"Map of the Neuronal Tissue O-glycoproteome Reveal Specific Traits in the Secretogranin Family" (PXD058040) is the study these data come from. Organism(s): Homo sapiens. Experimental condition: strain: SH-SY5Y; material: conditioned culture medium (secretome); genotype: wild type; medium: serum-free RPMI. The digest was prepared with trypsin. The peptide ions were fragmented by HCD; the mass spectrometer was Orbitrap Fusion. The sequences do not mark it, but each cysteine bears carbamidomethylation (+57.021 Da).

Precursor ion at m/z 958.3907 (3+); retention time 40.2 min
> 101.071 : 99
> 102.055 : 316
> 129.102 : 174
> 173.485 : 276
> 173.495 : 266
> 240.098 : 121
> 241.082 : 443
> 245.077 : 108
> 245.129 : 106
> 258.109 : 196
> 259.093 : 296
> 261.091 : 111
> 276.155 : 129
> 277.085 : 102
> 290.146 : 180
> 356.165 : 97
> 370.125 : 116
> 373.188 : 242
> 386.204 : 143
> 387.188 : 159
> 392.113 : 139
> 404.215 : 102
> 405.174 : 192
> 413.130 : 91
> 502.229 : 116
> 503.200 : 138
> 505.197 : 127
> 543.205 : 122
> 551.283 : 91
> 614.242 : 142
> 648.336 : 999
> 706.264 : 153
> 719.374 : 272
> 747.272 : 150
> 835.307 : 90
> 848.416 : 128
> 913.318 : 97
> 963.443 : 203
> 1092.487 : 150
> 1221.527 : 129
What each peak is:
y2	276.155
y3	404.215
y4	551.283
y5	648.336
y6	719.374
y7	848.416
y8	963.443
y9	1092.487
y10	1221.527
b2	261.091
y1-18	129.102
y3-18	386.204
y3-17	387.188
b3-18	356.165
b4-18	503.200
b6-18	747.272
a1	102.055
internal EQ-18	240.098
internal EE-18	241.082
internal ED	245.077
internal PF	245.129
internal EQ	258.109
internal EE	259.093
internal M(ox)E	277.085
internal PFQ	373.188
internal M(ox)ED	392.113
internal PFQE	502.229
internal LM(ox)ED	505.197
Imm-Q	101.071
Possible identities:
* EMLM(ox)EDVGSEEEQEEEDEAPFQEK, 85%
PTMs: oxidation on M4
Mass error: +2.7 ppm
Organism: Homo sapiens
Order not fixed by the main ion series: E1-M2, L3-E14, E23-K24